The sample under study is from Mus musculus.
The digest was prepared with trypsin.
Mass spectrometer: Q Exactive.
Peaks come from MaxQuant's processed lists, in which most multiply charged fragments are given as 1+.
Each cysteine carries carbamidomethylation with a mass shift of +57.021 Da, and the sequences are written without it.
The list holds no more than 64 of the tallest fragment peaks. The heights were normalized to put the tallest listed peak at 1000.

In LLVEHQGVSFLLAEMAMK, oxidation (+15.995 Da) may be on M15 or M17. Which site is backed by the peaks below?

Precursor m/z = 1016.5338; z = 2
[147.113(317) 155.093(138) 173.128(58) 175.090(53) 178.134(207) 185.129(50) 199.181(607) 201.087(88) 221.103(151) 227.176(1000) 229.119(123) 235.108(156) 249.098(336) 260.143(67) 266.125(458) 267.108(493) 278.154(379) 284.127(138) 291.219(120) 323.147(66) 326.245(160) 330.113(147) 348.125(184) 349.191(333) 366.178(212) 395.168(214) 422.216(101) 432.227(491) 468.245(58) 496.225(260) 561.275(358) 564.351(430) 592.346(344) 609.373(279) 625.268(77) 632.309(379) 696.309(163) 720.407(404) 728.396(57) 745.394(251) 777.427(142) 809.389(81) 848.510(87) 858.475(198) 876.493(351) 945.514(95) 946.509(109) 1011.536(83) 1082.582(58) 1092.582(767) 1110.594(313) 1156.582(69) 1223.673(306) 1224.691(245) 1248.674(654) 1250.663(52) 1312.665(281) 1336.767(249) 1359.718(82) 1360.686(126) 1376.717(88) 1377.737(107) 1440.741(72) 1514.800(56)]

The modified site is M15, giving LLVEHQGVSFLLAEM[Oxidation]AMK. y(2) at 278.154 and y(3) at 349.191: consistent with M15, not with M17.

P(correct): 99%
Labelled peaks: {"147.113": "y(1)", "185.129": "int. LA", "199.181": "a(2)", "201.087": "int. AE", "227.176": "b(2)", "229.119": "int. VE", "235.108": "int. SF", "249.098": "int. EH-H2O", "260.143": "y(2)-H2O", "266.125": "int. HQ", "267.108": "int. EH", "278.154": "y(2)", "323.147": "int. HQG", "326.245": "b(3)", "330.113": "int. AEM[Oxidation]-H2O", "348.125": "int. AEM[Oxidation]", "349.191": "y(3)", "366.178": "int. VEH", "395.168": "int. EHQ", "422.216": "int. HQGV", "432.227": "y(4)-CH4SO", "496.225": "y(4)", "561.275": "y(5)-CH4SO", "564.351": "a(5)", "592.346": "b(5)", "625.268": "y(5)", "632.309": "y(6)-CH4SO", "696.309": "y(6)", "720.407": "b(6)", "745.394": "y(7)-CH4SO", "777.427": "b(7)", "809.389": "y(7)", "858.475": "b(8)-H2O", "876.493": "b(8)", "945.514": "b(9)-H2O", "946.509": "b(9)-NH3", "1092.582": "b(10)-H2O", "1110.594": "b(10)", "1156.582": "y(10)", "1223.673": "b(11)", "1248.674": "y(12)-CH4SO", "1312.665": "y(12)", "1336.767": "b(12)", "1440.741": "y(13)"}